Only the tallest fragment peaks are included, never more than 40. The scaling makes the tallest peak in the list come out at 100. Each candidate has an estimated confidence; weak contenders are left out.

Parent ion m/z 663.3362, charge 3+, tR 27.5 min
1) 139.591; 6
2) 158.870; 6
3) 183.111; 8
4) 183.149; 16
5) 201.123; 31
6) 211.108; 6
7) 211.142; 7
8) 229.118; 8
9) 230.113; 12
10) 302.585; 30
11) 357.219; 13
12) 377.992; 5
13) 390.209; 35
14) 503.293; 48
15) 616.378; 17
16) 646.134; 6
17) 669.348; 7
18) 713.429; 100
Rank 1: EVTQKTEEDNTPILGGTR, probability 90%
Formula: C82H138N24O33; Bond coverage: 5 of 17; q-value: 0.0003; Protein: Clathrin heavy chain (ASPBRDRAFT_75887, A0A1L9UI58); Residues: 1629-1646; Taxon: Aspergillus brasiliensis; Measured neutral mass: 1986.987 Da; Residues the ladder does not order: E1-V2, T3-T11, G15-R18
Peak identities: 183.149 is int. PI-CO, 201.123 is a2, 211.108 is b2-H2O, 211.142 is int. PI, 229.118 is b2, 230.113 is int. TQ, 357.219 is y7(2+), 390.209 is y4, 503.293 is y5, 616.378 is y6, 713.429 is y7

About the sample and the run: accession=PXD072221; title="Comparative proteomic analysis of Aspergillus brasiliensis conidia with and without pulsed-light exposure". The sample was prepared from Aspergillus brasiliensis CBS 101740. Conditions of this sample: strain: CBS 101740; material: conidia; treatment: untreated control; dose: 0 J/cm2. The enzyme used for digestion was trypsin. Instrument | Q Exactive HF.